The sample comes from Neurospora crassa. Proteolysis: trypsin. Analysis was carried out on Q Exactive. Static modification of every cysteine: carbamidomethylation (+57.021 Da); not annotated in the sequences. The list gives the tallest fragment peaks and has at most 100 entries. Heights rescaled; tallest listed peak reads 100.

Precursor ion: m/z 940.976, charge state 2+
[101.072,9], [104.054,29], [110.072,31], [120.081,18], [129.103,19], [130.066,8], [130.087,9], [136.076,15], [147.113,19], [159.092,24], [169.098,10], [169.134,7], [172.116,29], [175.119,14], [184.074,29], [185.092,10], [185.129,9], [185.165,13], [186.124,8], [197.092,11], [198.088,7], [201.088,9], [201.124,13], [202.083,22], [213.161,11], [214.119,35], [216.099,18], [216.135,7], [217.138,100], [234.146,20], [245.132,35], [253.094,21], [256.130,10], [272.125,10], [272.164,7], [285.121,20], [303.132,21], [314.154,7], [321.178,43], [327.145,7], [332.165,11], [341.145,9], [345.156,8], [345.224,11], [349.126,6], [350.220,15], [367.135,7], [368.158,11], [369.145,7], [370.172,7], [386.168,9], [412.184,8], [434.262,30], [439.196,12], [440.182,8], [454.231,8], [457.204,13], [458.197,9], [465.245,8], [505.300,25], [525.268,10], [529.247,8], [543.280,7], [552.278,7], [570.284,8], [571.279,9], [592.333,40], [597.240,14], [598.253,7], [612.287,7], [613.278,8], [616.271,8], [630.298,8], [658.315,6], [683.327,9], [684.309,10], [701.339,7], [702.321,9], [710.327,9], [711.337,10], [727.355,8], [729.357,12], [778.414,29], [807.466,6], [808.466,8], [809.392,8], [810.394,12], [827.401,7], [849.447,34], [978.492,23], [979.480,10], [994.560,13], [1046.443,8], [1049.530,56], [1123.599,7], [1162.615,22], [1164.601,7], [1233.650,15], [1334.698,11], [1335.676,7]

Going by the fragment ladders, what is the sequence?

Precursor neutral mass is 1879.937 Da (m/z 940.976, charge state 2+).

y ladder from the C-terminus, baseline water + proton = 19.018:
y1 147.113: +128.095 = K
y2 234.146: +87.033 = S
y3 321.178: +87.032 = S
y4 434.262: +113.084 = L/I
y5 505.300: +71.038 = A
y6 592.333: +87.033 = S
y7 778.414: +186.081 = W
y8 849.447: +71.033 = A
y9 978.492: +129.045 = E
y10 1049.530: +71.038 = A
y11 1162.615: +113.085 = L/I
y12 1233.650: +71.035 = A
y13 1334.698: +101.048 = T
From the final y ion to the whole peptide (MH+): 546.25 = a stretch that the mass alone does not identify

From a start of one proton (1.007), the b ions read from the N-terminal end:
b2 245.132: +244.125 = a gap that may be F + P, or L/I + M (this step gives no order)
b3 332.165: +87.033 = S

Across the two ladders, b 332.165 to the complement of y 1334.698: 215.09 = a gap that may be N + T, or Q + S (this step gives no order)

Sequence with mass gaps: <244.125>S<215.09>TALAEAWSALSSK. Each L may be isoleucine.

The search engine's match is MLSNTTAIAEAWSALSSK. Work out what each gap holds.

244.125 = ML (calculated 244.125)
215.09 = NT (calculated 215.091)
Its calculated mass is 1879.935 Da, and the precursor gives 1879.937.

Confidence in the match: confident, 99%
Fragment matches: 104.054 (imm. M) | 129.103 (y1-H2O) | 130.087 (y1-NH3) | 147.113 (y1) | 159.092 (imm. W) | 184.074 (SN-H2O internal) | 185.129 (AI internal) | 198.088 (NT-H2O internal) | 201.088 (AE internal) | 201.124 (LS internal) | 202.083 (SN internal) | 216.099 (NT internal) | 216.135 (y2-H2O) | 217.138 (a2) | 234.146 (y2) | 245.132 (b2) | 272.125 (AEA internal) | 285.121 (SNT-H2O internal) | 303.132 (SNT internal) | 314.154 (b3-H2O) | 321.178 (y3) | 327.145 (AWS-H2O internal) | 332.165 (b3) | 345.156 (AWS internal) | 434.262 (y4) | 505.300 (y5) | 525.268 (y10++) | 529.247 (b5-H2O) | 592.333 (y6) | 630.298 (b6-H2O) | 702.321 (b7-NH3) | 778.414 (y7) | 810.394 (y16-NH3++) | 849.447 (y8) | 978.492 (y9) | 1049.530 (y10) | 1162.615 (y11) | 1233.650 (y12) | 1334.698 (y13)